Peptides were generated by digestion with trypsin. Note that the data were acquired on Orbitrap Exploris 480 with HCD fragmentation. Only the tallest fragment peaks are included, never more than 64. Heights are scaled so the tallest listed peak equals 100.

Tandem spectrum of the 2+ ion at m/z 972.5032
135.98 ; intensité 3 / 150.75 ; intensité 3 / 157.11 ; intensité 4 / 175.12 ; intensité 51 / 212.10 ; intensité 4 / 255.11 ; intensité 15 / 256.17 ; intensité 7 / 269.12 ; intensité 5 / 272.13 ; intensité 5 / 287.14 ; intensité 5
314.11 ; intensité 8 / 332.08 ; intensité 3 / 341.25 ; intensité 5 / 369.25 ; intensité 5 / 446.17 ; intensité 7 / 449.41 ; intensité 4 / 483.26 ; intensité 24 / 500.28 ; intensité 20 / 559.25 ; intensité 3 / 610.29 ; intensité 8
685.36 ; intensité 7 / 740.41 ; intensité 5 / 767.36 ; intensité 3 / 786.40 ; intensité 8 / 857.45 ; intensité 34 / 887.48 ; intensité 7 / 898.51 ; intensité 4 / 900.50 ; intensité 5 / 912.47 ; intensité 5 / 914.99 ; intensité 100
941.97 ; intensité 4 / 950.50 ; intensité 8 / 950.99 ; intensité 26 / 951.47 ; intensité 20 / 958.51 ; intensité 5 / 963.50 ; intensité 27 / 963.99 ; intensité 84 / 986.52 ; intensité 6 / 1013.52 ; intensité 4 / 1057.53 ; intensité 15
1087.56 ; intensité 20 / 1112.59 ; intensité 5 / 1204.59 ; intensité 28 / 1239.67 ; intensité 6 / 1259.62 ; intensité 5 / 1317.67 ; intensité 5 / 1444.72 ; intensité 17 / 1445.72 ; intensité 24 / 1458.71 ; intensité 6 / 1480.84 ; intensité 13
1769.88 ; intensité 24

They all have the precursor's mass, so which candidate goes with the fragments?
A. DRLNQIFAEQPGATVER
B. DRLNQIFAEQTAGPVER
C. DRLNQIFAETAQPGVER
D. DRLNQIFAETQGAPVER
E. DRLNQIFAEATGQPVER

E (DRLNQIFAEATGQPVER). How many b and y ions match? 14 for A, 15 for B, 15 for C, 15 for D and 18 for E.

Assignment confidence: very high, 99%
Marked peaks: {"157.11": "y1-H2O", "175.12": "y1", "255.11": "b2-NH3", "272.13": "b2", "287.14": "y2-NH3", "483.26": "y4-NH3", "500.28": "y4", "610.29": "b5-NH3", "685.36": "y6", "740.41": "b6", "786.40": "y7", "857.45": "y8", "887.48": "b7", "914.99": "y16++", "958.51": "b8", "963.50": "precursor-H2O++", "963.99": "precursor-NH3++", "1057.53": "y10", "1087.56": "b9", "1204.59": "y11", "1259.62": "b11", "1317.67": "y12", "1444.72": "b13", "1445.72": "y13", "1769.88": "b16"}